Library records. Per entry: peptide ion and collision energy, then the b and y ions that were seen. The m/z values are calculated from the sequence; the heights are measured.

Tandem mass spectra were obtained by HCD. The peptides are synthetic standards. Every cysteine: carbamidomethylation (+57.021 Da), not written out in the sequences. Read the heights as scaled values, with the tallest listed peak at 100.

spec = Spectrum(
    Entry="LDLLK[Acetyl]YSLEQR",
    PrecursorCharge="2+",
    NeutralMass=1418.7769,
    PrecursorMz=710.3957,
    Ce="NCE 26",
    mz=[175.119, 229.118, 303.178, 342.202, 432.220, 455.286, 483.256, 539.798, 545.304, 596.340, 625.392, 632.336, 788.455, 795.400, 965.505, 1078.589, 1191.673],
    abundance=[11, 17, 14, 50, 16, 17, 10, 12, 12, 14, 19, 49, 7, 100, 73, 26, 2],
    assignment=["y1", "b2", "y2", "b3", "y3", "b4", "y7++", "y8++", "y4", "y9++", "b5", "y5", "b6", "y6", "y7", "y8", "y9"]
)

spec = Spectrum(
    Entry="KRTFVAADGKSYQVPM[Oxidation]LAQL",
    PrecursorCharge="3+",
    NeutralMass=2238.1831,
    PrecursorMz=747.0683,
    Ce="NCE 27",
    mz=[132.102, 260.160, 331.198, 444.282, 445.248, 537.806, 581.322, 632.388, 662.854, 688.370, 726.883, 768.890, 774.462, 776.418, 787.438, 824.944, 889.489, 898.462, 946.510, 955.004, 990.522, 1054.552, 1074.605, 1551.828],
    abundance=[8, 18, 3, 2, 4, 4, 3, 5, 3, 22, 15, 2, 4, 100, 3, 3, 13, 28, 3, 12, 26, 5, 4, 3],
    assignment=["y1", "y2", "y3", "y4", "b8++", "b10++", "b11++", "b5", "b12++", "y6", "b13++", "y14++", "b7", "b14++", "y7", "b15++", "b8", "b16++", "b9", "b17++", "b18++", "b19++", "b10", "b14"]
)

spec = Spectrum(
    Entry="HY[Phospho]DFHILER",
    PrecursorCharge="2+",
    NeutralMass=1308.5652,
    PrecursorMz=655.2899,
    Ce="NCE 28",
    mz=[175.119, 304.162, 381.096, 417.246, 496.123, 530.330, 586.760, 643.191, 667.389, 814.457, 929.484, 1135.461, 1172.514],
    abundance=[77, 12, 42, 21, 13, 16, 47, 16, 21, 17, 76, 16, 100],
    assignment=["y1", "y2", "b2", "y3", "b3", "y4", "y8++", "b4", "y5", "y6", "y7", "b8", "y8"]
)

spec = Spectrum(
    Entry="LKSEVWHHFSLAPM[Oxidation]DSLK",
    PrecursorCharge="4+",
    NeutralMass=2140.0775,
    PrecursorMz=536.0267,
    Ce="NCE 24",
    mz=[147.113, 242.186, 347.229, 353.676, 389.194, 417.880, 455.575, 462.256, 479.254, 509.267, 511.605, 582.801, 598.959, 609.291, 626.317, 633.973, 676.672, 682.859, 699.845, 706.344, 718.378, 743.409, 777.381, 792.885],
    abundance=[5, 4, 2, 100, 10, 12, 12, 7, 19, 3, 2, 5, 1, 7, 45, 9, 2, 76, 2, 100, 73, 1, 5, 1],
    assignment=["y1", "b2", "y3", "y6++", "y7++", "b10+++", "b11+++", "y4", "b12+++", "b8++", "b13+++", "b9++", "b15+++", "y5", "b10++", "y16+++", "y17+++", "b11++", "y12++", "y6", "b12++", "b6", "y7", "y13++"]
)

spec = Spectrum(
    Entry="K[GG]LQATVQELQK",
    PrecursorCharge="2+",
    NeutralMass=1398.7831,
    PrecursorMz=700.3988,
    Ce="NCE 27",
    mz=[147.113, 275.171, 356.229, 388.255, 442.253, 484.288, 506.775, 517.298, 522.788, 555.325, 563.317, 627.346, 645.357, 656.373, 744.425, 755.441, 845.473, 883.500, 916.510, 1012.542, 1044.568, 1125.626, 1157.652, 1253.685],
    abundance=[10, 13, 50, 12, 2, 42, 3, 13, 1, 18, 2, 3, 21, 9, 21, 12, 39, 7, 65, 10, 100, 10, 18, 7],
    assignment=["y1", "y2", "b2", "y3", "b7++", "b3", "b8++", "y4", "y9++", "b4", "b9++", "b10++", "y5", "b5", "y6", "b6", "y7", "b7", "y8", "b8", "y9", "b9", "y10", "b10"]
)

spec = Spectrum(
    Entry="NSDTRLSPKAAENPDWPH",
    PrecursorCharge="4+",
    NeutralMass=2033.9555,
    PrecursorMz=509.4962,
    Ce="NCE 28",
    mz=[156.077, 202.082, 253.130, 317.109, 326.148, 383.169, 421.204, 424.218, 436.217, 439.209, 500.265, 535.783, 554.236, 571.302, 573.625, 611.967, 627.303, 631.302, 635.823, 640.978, 651.289, 687.342, 692.844, 765.331, 774.374, 798.884],
    abundance=[53, 9, 49, 1, 100, 1, 3, 3, 7, 26, 2, 5, 24, 4, 10, 17, 13, 6, 18, 25, 51, 5, 20, 3, 9, 3],
    assignment=["y1", "b2", "y2", "b3", "y5++", "y6++", "y11+++", "b12+++", "b8++", "y3", "b9++", "b10++", "y4", "b11++", "y15+++", "y16+++", "b17+++", "y11++", "b12++", "y17+++", "y5", "b6", "b13++", "y6", "b7", "b15++"]
)

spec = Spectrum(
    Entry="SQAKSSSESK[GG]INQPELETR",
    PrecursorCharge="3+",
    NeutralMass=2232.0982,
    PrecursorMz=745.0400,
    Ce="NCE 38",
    mz=[175.119, 216.098, 276.167, 287.135, 372.698, 405.209, 502.262, 518.293, 647.336, 676.326, 744.389, 805.369, 872.447, 892.401, 986.490, 1099.574],
    abundance=[10, 24, 22, 10, 4, 5, 5, 16, 7, 3, 100, 8, 12, 5, 42, 16],
    assignment=["y1", "b2", "y2", "b3", "y6++", "y3", "b5", "y4", "y5", "b7", "y6", "b8", "y7", "b9", "y8", "y9"]
)

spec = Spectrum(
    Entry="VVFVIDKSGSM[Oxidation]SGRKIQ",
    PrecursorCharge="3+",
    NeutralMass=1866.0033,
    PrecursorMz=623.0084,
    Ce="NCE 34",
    mz=[147.076, 199.144, 260.160, 301.193, 346.213, 388.255, 445.281, 490.253, 533.769, 590.308, 597.817, 601.378, 655.330, 688.410, 711.872, 761.406, 834.941, 835.445, 884.475, 922.477, 979.499, 1066.531, 1194.626, 1309.653, 1422.737],
    abundance=[100, 88, 7, 12, 41, 4, 6, 6, 15, 6, 45, 9, 49, 17, 79, 42, 66, 52, 8, 6, 17, 30, 5, 8, 5],
    assignment=["y1", "b2", "y2", "y5++", "b3", "y3", "b4", "y9++", "y10++", "b11++", "y11++", "y5", "y12++", "y6", "y13++", "y14++", "y15++", "y7", "y16++", "y8", "y9", "y10", "y11", "y12", "y13"]
)